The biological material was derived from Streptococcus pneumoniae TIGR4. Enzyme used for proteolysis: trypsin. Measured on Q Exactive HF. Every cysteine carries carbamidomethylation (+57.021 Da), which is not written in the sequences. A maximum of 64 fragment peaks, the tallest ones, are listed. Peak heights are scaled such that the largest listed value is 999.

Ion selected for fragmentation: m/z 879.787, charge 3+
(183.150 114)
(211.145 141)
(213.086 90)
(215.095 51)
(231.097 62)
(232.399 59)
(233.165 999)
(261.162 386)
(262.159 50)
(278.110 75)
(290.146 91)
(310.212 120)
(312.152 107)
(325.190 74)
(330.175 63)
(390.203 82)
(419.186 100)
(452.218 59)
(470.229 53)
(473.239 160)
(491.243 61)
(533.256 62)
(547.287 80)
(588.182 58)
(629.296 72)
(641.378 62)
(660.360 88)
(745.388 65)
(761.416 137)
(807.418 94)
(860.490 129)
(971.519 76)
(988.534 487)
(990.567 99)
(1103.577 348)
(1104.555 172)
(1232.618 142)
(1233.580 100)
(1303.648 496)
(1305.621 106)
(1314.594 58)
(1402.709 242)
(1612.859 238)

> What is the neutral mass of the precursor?
Mass (neutral) 2636.339 Da, computed as (m/z − 1.00728) × 3.

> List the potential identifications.
FIETVGTYNPLVAEN[Deamidated]QVTLKEDR
Assignment confidence: 98%

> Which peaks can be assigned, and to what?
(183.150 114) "int. PL-CO"
(211.145 141) "int. PL"
(213.086 90) "int. ET-H2O"
(215.095 51) "none"
(231.097 62) "int. ET"
(232.399 59) "none"
(233.165 999) "a2+"
(261.162 386) "b2+"
(262.159 50) "none"
(278.110 75) "none"
(290.146 91) "y2+"
(310.212 120) "int. PLV"
(312.152 107) "none"
(325.190 74) "int. NPL"
(330.175 63) "none"
(390.203 82) "b3+"
(419.186 100) "y3+"
(452.218 59) "none"
(470.229 53) "none"
(473.239 160) "b4-H2O+"
(491.243 61) "b4+"
(533.256 62) "none"
(547.287 80) "y4+"
(588.182 58) "none"
(629.296 72) "none"
(641.378 62) "none"
(660.360 88) "y5+"
(745.388 65) "none"
(761.416 137) "y6+"
(807.418 94) "none"
(860.490 129) "y7+"
(971.519 76) "y8-NH3+"
(988.534 487) "y8+"
(990.567 99) "none"
(1103.577 348) "y9+"
(1104.555 172) "b10-H2O+"
(1232.618 142) "y10+"
(1233.580 100) "none"
(1303.648 496) "y11+"
(1305.621 106) "none"
(1314.594 58) "none"
(1402.709 242) "y12+"
(1612.859 238) "y14+"

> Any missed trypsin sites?
1: after K20.

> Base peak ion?
The identity of the m/z 233.165 peak is a2+: the first 2 residues (FI), charge 1+, minus CO.

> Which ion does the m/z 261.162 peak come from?
Assignment for m/z 261.162: b2+, i.e. the first 2 residues (FI), charge 1+.

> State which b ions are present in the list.
b2, b3 and b4.